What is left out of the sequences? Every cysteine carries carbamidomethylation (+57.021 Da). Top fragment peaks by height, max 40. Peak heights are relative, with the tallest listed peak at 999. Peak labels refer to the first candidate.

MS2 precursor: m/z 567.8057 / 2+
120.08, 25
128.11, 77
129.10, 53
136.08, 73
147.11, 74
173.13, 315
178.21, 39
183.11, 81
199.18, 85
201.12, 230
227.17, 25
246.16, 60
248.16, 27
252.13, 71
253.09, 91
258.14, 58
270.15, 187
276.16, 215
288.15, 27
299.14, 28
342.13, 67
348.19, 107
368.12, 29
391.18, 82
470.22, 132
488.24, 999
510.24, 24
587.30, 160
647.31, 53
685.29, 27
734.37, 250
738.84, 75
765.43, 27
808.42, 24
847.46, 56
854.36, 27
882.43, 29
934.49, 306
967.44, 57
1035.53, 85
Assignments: y1 +K 147.11, y2 +E 276.16, y3 +N(+0.98) 391.18, y4 +P 488.24, y5 +V 587.30, y6 +F 734.37, y7 +L 847.46, y8 +S 934.49, y9 +T 1035.53, b2 +VT 201.12, b3 +S 288.15, y1-18 129.10, y2-18 258.14, y4-18 470.22, b2-18 183.11, b3-18 270.15, a2 173.13, internal PN(+0.98)E 342.13, internal SLF 348.19, imm. F 120.08
Call: VTSLFVPN(+0.98)EK
Certainty: 0.99
Formula: C52H83N11O17
Bond coverage: 9 of 9
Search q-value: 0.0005
Observed mass: 1133.597 Da

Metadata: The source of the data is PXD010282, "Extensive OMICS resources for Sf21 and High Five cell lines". Organisms in this study: Spodoptera frugiperda and Trichoplusia ni. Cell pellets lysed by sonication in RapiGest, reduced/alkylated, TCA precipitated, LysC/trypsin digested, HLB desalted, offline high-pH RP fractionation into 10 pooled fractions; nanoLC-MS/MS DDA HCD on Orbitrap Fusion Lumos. Experimental condition: strain: High Five; material: cells; extract: tryptic peptides, high pH reversed-phase prefractionated; method: MaxQuant Andromeda peak list, HCD FTMS. Digestion protease: trypsin. Note that fragments of known charge are reported as if singly charged.